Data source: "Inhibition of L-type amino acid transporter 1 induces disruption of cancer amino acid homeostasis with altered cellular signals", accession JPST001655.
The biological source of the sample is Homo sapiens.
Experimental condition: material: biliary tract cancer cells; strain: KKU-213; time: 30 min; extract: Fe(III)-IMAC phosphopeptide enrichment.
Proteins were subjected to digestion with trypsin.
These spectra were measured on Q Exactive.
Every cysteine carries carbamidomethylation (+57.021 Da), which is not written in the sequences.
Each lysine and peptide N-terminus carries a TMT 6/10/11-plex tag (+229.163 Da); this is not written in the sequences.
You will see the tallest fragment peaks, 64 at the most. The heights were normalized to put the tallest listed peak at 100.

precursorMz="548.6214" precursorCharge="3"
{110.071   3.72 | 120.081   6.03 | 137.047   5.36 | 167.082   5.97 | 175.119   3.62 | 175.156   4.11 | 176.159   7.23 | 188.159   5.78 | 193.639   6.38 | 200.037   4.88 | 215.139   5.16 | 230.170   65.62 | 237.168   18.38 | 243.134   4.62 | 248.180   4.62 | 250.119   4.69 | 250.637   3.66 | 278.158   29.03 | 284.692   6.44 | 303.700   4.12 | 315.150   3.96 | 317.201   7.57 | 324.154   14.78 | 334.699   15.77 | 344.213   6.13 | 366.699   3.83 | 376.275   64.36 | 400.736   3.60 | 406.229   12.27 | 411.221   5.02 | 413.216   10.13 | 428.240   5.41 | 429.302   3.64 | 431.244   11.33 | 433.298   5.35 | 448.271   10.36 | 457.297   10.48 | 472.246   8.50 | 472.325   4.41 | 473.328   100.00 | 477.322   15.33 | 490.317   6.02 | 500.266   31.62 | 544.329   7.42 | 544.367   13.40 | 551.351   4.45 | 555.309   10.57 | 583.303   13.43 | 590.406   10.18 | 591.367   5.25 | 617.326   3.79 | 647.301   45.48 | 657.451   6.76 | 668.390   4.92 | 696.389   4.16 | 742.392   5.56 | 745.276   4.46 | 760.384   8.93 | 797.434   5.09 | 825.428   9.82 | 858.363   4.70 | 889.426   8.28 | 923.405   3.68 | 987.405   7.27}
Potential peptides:
#1 SNS[Phospho]M[Oxidation]LELAPK, 99%
Formula: C62[13C]8H121N14[15N]2O24PS; Calculated monoisotopic mass: 1642.8407 Da; Mass error: +1.0 ppm; Backbone bonds with an ion: 8 of 9; Source protein: Cingulin (CGN, Q9P2M7); Species: Homo sapiens
Matched peaks: 376.275: y1 | 473.328: y2 | 237.168: y2^2 | 544.367: y3 | 657.451: y4 | 317.201: b1 | 431.244: b2 | 745.276: b4 | 858.363: b5 | 987.405: b6 | 500.266: b3-98 | 647.301: b4-98 | 760.384: b5-98 | 889.426: b6-98 | 923.405: b6-64 | 215.139: internal LE-28 | 243.134: internal LE | 411.221: internal ELAP | 230.170: tag ion